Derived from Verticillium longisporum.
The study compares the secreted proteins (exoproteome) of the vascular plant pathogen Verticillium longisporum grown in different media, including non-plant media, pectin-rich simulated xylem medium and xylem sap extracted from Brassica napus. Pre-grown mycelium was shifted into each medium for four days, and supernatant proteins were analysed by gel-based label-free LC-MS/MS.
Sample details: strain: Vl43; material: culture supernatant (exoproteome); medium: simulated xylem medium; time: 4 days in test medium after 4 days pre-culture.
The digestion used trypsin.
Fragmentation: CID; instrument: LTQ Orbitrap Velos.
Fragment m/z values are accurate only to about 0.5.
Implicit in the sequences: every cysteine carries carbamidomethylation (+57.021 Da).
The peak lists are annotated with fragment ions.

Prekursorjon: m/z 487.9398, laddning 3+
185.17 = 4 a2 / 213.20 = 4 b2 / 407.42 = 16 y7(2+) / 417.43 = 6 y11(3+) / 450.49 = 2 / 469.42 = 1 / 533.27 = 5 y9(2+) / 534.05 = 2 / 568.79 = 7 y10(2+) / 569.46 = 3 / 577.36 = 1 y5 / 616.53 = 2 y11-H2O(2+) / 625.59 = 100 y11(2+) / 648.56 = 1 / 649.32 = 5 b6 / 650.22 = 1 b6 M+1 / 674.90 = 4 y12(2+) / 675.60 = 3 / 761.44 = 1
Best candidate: IVLAHDVHETTVK, very strong
Mods: none
Chemical formula: C65H108N18O20
Precursor error: -0.8 ppm
Share of listed intensity explained: 92%